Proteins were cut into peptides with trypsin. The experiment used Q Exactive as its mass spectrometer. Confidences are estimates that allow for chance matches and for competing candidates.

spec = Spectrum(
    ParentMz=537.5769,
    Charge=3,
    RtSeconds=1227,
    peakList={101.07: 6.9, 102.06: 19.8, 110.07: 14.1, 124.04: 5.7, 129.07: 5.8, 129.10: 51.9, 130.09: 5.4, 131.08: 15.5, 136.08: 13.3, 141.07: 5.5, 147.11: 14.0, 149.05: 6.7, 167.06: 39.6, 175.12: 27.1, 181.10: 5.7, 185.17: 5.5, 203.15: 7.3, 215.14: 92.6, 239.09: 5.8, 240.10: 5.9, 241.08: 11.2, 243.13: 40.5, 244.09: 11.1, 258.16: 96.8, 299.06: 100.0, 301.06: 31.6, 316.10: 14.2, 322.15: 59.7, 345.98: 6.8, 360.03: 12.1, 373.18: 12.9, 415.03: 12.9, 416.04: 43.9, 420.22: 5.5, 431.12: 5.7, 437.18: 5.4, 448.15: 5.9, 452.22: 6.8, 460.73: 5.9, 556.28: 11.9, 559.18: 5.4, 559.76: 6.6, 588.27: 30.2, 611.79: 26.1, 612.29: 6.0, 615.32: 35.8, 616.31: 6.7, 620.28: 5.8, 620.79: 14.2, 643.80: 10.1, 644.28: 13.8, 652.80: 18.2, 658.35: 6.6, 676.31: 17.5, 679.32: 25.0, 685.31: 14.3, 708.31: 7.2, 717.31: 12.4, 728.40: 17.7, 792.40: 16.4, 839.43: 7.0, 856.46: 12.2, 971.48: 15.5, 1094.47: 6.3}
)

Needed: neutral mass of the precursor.
(m/z − 1.00728) × 3 = 1609.709 Da.

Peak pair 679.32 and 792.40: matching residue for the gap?
A residue mass of 113.08, that of leucine or isoleucine (L/I), matches the observed gap of 113.08.

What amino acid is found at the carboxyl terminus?
It is arginine (R).

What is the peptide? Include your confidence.
1. IEEGM[Oxidation]DQINKDM[Oxidation]R (confidence 99%)

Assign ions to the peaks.
258.16 -> y2-CH4SO, 215.14 -> a2, 322.15 -> y2, 243.13 -> b2, 615.32 -> y5-CH4SO, 588.27 -> y10-CH4SO 2+, 175.12 -> y1, 679.32 -> y5, 102.06 -> Imm-E, 728.40 -> y6-CH4SO, 792.40 -> y6, 373.18 -> y3-CH4SO, 101.07 -> Imm-Q, 452.22 -> y7-NH3 2+, 460.73 -> y7 2+, 448.15 -> internal-GM[Oxidation]DQ, 620.28 -> y10 2+, 437.18 -> y3

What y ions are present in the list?
y1, y2, y3, y5, y6, y7 and y10.

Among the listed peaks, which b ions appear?
b2.

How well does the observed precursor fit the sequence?
The calculated m/z comes out at 537.5765, for an error of +0.8 ppm.